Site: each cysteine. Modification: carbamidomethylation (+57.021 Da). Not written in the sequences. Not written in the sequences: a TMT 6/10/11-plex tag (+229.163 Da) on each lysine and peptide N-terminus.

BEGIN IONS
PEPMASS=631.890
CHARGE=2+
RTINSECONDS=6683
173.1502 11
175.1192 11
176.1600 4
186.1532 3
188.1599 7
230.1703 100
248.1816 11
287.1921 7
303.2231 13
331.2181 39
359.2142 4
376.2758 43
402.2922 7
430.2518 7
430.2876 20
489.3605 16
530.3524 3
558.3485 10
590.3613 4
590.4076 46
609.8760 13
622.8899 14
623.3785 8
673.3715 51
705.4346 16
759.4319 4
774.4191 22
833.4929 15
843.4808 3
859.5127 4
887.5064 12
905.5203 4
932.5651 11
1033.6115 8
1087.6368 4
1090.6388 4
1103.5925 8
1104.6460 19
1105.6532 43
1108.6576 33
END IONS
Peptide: TVQDTLK [99%]
Modified residues: only the fixed ones
Monoisotopic mass: 1261.7647 Da
Intensity explained: 68%
Backbone bonds with an ion: 6 of 6
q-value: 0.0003
Taxon: Homo sapiens
Measured neutral mass: 1261.765 Da
Order taken from the database: none
Ions assigned: 230.1703 tag ion, 303.2231 a1, 331.2181 b1, 376.2758 y1, 402.2922 a2, 430.2876 b2, 489.3605 y2, 530.3524 a3, 558.3485 b3, 590.4076 y3, 622.8899 parent-H2O++, 623.3785 parent-NH3++, 673.3715 b4, 705.4346 y4, 774.4191 b5, 833.4929 y5, 859.5127 a6, 887.5064 b6, 932.5651 y6

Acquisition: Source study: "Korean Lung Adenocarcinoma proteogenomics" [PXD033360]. Sample from Homo sapiens. The sample: material: lung tissue; clinical group: never-smoker lung adenocarcinoma without EGFR or ALK alteration; extract: tryptic peptides, high-pH reversed-phase fraction, global proteome; fraction: 19. Proteins were digested with trypsin. The instrument was Q Exactive, and the fragmentation method was HCD.